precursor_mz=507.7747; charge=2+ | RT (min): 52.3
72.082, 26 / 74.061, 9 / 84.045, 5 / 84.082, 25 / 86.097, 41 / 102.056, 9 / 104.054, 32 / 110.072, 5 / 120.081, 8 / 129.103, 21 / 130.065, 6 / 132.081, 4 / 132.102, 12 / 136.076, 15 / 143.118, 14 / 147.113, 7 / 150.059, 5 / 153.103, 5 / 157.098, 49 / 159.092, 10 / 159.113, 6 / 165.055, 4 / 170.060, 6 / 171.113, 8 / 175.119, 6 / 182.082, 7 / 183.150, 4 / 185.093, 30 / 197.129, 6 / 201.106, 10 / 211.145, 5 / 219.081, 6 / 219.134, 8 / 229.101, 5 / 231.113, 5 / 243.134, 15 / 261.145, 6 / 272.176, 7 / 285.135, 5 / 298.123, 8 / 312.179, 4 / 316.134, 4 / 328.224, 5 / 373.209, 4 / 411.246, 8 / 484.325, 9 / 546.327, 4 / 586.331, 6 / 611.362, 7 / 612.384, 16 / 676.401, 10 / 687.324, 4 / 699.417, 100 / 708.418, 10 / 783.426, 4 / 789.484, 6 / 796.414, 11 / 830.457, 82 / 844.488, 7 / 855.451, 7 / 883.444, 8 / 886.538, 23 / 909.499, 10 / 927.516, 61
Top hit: SPMSQRPVL (very strong, 99%)
PTMs: none
Calculated monoisotopic mass: 1013.5328 Da
Explained intensity: 61%
Backbone bonds with an ion: 7 of 8
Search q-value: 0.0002
Protein's organism: Homo sapiens
Measured neutral mass: 1013.535 Da
Stretches of unproven order: P7-V8
Peak labels:
72.082, 26 "Imm-V" / 74.061, 9 "unassigned" / 84.045, 5 "Imm-Q-17" / 84.082, 25 "unassigned" / 86.097, 41 "Imm-L/I" / 102.056, 9 "unassigned" / 104.054, 32 "Imm-M" / 110.072, 5 "unassigned" / 120.081, 8 "unassigned" / 129.103, 21 "unassigned" / 130.065, 6 "unassigned" / 132.081, 4 "unassigned" / 132.102, 12 "y1" / 136.076, 15 "unassigned" / 143.118, 14 "unassigned" / 147.113, 7 "unassigned" / 150.059, 5 "unassigned" / 153.103, 5 "unassigned" / 157.098, 49 "a2" / 159.092, 10 "unassigned" / 159.113, 6 "unassigned" / 165.055, 4 "unassigned" / 170.060, 6 "unassigned" / 171.113, 8 "unassigned" / 175.119, 6 "unassigned" / 182.082, 7 "unassigned" / 183.150, 4 "unassigned" / 185.093, 30 "b2" / 197.129, 6 "internal-PV" / 201.106, 10 "internal-PM-28" / 211.145, 5 "unassigned" / 219.081, 6 "internal-MS" / 219.134, 8 "unassigned" / 229.101, 5 "internal-PM" / 231.113, 5 "unassigned" / 243.134, 15 "unassigned" / 261.145, 6 "unassigned" / 272.176, 7 "unassigned" / 285.135, 5 "unassigned" / 298.123, 8 "b3-18" / 312.179, 4 "unassigned" / 316.134, 4 "b3" / 328.224, 5 "y3" / 373.209, 4 "unassigned" / 411.246, 8 "unassigned" / 484.325, 9 "y4" / 546.327, 4 "unassigned" / 586.331, 6 "unassigned" / 611.362, 7 "unassigned" / 612.384, 16 "y5" / 676.401, 10 "unassigned" / 687.324, 4 "b6" / 699.417, 100 "y6" / 708.418, 10 "unassigned" / 783.426, 4 "unassigned" / 789.484, 6 "unassigned" / 796.414, 11 "unassigned" / 830.457, 82 "y7" / 844.488, 7 "unassigned" / 855.451, 7 "a8" / 883.444, 8 "b8" / 886.538, 23 "unassigned" / 909.499, 10 "y8-18" / 927.516, 61 "y8"

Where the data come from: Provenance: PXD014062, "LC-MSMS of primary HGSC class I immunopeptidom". The biological source of the sample is Homo sapiens. Recorded for this sample: material: ovarian tumor tissue; clinical group: high-grade serous ovarian carcinoma; extract: MHC class I immunoprecipitated peptides (W6/32). There was no protease digestion in this experiment. The instrument in this experiment was Q Exactive HF.